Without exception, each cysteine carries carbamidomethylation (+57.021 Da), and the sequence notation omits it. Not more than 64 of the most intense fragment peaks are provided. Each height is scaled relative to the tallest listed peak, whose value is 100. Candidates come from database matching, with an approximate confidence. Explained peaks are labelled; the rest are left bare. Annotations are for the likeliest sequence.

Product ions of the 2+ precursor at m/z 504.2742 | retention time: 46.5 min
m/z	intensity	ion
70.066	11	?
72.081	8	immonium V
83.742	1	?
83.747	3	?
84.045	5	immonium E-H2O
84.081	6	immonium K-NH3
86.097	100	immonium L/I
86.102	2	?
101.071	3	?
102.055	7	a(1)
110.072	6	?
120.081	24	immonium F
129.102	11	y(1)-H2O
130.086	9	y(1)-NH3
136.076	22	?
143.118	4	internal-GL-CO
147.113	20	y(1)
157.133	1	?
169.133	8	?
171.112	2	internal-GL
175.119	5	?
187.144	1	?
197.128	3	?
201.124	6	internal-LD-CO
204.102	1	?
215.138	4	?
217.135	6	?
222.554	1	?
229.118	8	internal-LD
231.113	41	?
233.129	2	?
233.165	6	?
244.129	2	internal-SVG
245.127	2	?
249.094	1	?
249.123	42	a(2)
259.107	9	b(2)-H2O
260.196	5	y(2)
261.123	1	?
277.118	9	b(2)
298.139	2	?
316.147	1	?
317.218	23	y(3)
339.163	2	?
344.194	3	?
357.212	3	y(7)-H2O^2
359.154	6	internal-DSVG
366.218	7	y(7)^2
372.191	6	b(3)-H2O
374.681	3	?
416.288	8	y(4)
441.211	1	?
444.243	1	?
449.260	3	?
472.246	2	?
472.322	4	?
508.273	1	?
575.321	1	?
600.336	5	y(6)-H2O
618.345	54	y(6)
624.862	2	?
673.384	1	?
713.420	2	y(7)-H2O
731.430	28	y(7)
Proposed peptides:
1) EFLDSVGLK [99%]
Theoretical neutral mass: 1006.5335 Da
Precursor mass error: +0.3 ppm
Bonds covered: 6 of 8
Protein: Thymidylate synthase (PSYICH_LOCUS6536, A0A9P0GDT3)
Location: 188-196
Order taken from the database: E1-F2, D4-S5

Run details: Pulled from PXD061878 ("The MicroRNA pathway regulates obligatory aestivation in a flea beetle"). The analysed material came from Psylliodes chrysocephalus. Recorded for this sample: material: whole body, adult females (pool of 4). Proteins were cut into peptides with trypsin. Acquisition details: instrument Q Exactive, fragmentation HCD.